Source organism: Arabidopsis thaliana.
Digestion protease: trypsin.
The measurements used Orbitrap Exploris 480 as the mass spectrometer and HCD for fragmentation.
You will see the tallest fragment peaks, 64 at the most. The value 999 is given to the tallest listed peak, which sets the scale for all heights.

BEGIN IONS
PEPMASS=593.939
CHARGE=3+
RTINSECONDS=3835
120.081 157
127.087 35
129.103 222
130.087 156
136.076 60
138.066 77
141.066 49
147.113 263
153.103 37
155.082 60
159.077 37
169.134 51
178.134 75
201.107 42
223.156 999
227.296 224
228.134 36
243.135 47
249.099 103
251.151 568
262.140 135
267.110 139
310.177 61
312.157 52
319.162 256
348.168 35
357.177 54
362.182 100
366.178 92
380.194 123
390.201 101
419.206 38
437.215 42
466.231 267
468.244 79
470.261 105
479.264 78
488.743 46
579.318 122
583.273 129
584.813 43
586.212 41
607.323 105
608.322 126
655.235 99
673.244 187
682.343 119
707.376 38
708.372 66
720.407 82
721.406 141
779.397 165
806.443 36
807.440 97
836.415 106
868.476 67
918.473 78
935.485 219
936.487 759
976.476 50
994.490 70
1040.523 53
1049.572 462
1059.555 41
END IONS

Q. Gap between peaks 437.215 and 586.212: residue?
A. Peak-to-peak difference 148.997; matches cysteine (C) with methylthio (MMTS) blocking, residue mass 148.997.

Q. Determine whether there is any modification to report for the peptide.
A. Yes, modified as follows: methylthio (MMTS) blocking on C5.

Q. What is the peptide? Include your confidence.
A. EHVAC[Methylthio]SIGTGPVDSAYK
Match probability: 0.99

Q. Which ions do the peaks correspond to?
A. y(1)-H2O = 129.103, y(1)-NH3 = 130.087, Imm-Y = 136.076, y(1) = 147.113, b(2)-H2O = 249.099, b(2) = 267.110, y(2) = 310.177, int PVD = 312.157, b(3)-H2O = 348.168, b(3) = 366.178, y(7) 2+ = 390.201, b(4)-H2O = 419.206, b(4) = 437.215, y(4) = 468.244, y(10)-H2O 2+ = 488.743, y(5) = 583.273, b(5) = 586.212, b(6)-H2O = 655.235, b(6) = 673.244, y(6) = 682.343, y(7) = 779.397, y(8) = 836.415, y(10)-H2O = 976.476, y(10) = 994.490